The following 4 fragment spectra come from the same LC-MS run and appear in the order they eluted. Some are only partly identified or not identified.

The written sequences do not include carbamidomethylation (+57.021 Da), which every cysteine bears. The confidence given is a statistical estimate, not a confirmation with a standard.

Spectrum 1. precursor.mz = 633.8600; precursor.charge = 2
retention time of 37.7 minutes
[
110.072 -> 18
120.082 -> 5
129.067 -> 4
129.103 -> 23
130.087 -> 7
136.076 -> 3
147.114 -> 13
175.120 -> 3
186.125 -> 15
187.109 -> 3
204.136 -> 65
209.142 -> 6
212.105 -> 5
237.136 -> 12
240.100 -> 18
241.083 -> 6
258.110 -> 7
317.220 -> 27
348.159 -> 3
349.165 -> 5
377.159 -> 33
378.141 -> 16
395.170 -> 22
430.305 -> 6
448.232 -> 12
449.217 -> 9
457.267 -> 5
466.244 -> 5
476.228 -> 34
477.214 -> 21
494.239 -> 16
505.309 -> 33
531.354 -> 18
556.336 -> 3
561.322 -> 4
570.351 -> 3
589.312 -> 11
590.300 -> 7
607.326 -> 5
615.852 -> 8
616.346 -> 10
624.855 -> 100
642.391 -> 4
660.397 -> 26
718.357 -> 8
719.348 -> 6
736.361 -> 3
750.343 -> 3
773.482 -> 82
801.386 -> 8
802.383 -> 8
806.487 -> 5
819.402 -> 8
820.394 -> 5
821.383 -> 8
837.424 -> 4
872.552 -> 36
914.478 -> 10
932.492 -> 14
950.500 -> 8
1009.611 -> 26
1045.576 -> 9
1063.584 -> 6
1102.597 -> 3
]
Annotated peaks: 147.114 y1 +K, 204.136 y2 +G, 317.220 y3 +I, 430.305 y4 +L, 531.354 y5 +T, 660.397 y6 +E, 773.482 y7 +I, 872.552 y8 +V, 1009.611 y9 +H, 505.309 y9^2, 258.110 b2 +QQ(deam), 395.170 b3 +H, 494.239 b4 +V, 607.326 b5 +I, 736.361 b6 +E, 837.424 b7 +T, 950.500 b8 +L, 1063.584 b9 +I, 129.103 y1-H2O, 130.087 y1-NH3, 186.125 y2-H2O, 187.109 y2-NH3, 642.391 y6-H2O, 561.322 y10-NH3^2, 240.100 b2-H2O, 241.083 b2-NH3, 377.159 b3-H2O, 378.141 b3-NH3, 476.228 b4-H2O, 477.214 b4-NH3, 589.312 b5-H2O, 590.300 b5-NH3, 718.357 b6-H2O, 719.348 b6-NH3, 819.402 b7-H2O, 820.394 b7-NH3, 932.492 b8-H2O, 1045.576 b9-H2O, 1102.597 b10-H2O, 466.244 a4, 624.855 p-H2O^2, 209.142 HV-CO internal, 237.136 HV internal, 457.267 IETL internal, 110.072 immonium H
Best match: QQ(deam)HVIETLIGK
Estimated confidence: high
Other possibilities: none
Mods: deamidation on Q2
Calculated mass: 1265.6980 Da
Order not shown by the fragments: Q1-Q2

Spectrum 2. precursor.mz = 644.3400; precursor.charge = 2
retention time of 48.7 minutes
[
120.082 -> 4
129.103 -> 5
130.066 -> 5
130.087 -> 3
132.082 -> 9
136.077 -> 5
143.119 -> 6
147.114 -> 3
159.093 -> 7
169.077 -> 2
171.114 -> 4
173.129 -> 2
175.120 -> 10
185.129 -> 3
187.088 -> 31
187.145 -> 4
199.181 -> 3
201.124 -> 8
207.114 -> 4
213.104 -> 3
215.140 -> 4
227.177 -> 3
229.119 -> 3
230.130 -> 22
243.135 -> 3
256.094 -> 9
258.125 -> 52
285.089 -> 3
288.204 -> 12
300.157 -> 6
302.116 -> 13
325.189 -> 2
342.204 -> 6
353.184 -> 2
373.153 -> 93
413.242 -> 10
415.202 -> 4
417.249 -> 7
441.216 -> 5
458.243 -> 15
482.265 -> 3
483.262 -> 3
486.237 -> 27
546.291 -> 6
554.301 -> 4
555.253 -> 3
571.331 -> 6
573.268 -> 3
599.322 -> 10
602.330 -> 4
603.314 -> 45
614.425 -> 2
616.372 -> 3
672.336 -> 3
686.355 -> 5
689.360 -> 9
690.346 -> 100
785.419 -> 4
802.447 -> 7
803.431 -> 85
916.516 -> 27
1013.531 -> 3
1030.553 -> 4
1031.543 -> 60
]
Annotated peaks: 175.120 y1 +R, 288.204 y2 +L, 602.330 y5 +GEQ, 689.360 y6 +S, 802.447 y7 +L, 1030.553 y9 +DI, 258.125 b2 +AW, 373.153 b3 +D, 486.237 b4 +I, 599.322 b5 +L, 686.355 b6 +S, 672.336 y6-NH3, 785.419 y7-NH3, 1013.531 y9-NH3, 230.130 a2, 458.243 a4, 571.331 a5, 342.204 DIL internal, 415.202 WDI internal, 159.093 immonium W
Best match: AWDILSGEQLR
Estimated confidence: very high
Other possibilities: none
Mods: none
Calculated mass: 1286.6619 Da
Order not shown by the fragments: A1-W2, G7-Q9

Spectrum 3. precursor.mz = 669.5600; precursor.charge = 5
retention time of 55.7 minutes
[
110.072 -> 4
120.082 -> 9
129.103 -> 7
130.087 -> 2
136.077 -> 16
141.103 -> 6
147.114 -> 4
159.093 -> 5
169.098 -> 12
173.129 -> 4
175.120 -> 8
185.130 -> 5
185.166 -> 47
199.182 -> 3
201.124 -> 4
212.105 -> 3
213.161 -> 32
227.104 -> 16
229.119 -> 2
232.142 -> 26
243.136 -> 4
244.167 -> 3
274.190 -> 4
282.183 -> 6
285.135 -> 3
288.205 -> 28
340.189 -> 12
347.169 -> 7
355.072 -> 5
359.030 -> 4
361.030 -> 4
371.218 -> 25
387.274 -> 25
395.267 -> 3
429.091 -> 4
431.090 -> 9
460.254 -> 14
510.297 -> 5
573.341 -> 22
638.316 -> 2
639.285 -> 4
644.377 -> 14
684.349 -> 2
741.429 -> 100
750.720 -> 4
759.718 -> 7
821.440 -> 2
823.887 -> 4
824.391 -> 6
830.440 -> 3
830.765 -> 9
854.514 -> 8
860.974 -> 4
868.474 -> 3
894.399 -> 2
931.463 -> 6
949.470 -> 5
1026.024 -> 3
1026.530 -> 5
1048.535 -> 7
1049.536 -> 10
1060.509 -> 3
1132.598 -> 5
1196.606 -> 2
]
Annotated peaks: 175.120 y1 +R, 232.142 y2 +G, 347.169 y3 +D, 460.254 y4 +L, 573.341 y5 +L, 644.377 y6 +A, 741.429 y7 +P, 371.218 y7^2, 854.514 y8 +I, 213.161 b2 +VL, 1132.598 b20^2, 830.765 b22^3 +PE, 395.267 b4-H2O, 185.166 a2, 141.103 AP-CO internal, 169.098 AP internal, 173.129 LS-CO internal, 185.130 AL internal, 201.124 LS internal, 212.105 PN internal, 227.104 PE internal, 229.119 N(deam)L internal, 243.136 LE internal, 282.183 IPA internal, 285.135 HF internal, 340.189 PEI internal, 510.297 PALLD internal, 110.072 immonium H, 120.082 immonium F, 159.093 immonium W
Best match: VLLSLEHGLWAPN(deam)LHFHSPNPEIPALLDGR
Estimated confidence: low
Other possibilities: VLLSLEHGLWAPNLHFHSPN(deam)PEIPALLDGR (very low)

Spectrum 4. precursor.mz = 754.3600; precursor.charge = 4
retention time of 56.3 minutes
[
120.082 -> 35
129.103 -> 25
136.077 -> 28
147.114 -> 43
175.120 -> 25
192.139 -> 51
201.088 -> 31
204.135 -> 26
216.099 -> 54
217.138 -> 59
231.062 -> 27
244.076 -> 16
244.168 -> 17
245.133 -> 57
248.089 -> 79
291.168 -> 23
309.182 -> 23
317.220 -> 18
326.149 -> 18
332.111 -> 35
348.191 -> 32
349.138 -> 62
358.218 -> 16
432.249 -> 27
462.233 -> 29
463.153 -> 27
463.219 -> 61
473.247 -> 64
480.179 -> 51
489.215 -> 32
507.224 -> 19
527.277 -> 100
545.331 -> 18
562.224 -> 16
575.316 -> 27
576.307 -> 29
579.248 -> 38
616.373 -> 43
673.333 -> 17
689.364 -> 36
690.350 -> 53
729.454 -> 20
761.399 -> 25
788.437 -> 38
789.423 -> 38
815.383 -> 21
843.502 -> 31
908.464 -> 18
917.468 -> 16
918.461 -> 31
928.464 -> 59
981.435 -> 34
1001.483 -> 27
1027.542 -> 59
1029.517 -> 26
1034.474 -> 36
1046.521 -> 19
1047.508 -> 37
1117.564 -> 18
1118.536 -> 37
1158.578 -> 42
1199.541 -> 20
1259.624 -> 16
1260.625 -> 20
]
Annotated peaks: 147.114 y1 +K, 204.135 y2 +G, 291.168 y3 +S, 348.191 y4 +G, 463.219 y5 +N(deam), 576.307 y6 +L, 690.350 y7 +N, 789.423 y8 +V, 918.461 y9 +E, 1047.508 y10 +E, 1118.536 y11 +A, 761.399 b7, 908.464 b8 +F, 129.103 y1-H2O, 673.333 y7-NH3, 216.099 GSA internal, 120.082 immonium F
Best match: PVAHIDQFTADMLGSAELAEEVNLN(deam)GSGK
Estimated confidence: low
Other possibilities: PVAHIDQFTADMLGSAELAEEVN(deam)LNGSGK (very low); PVAHIDQFTADMLGSAELAEEVNLNGSGK with an M+1 precursor (very low)

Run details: Sample organism: Homo sapiens. Digestion protease: trypsin. How were the ions fragmented? By HCD.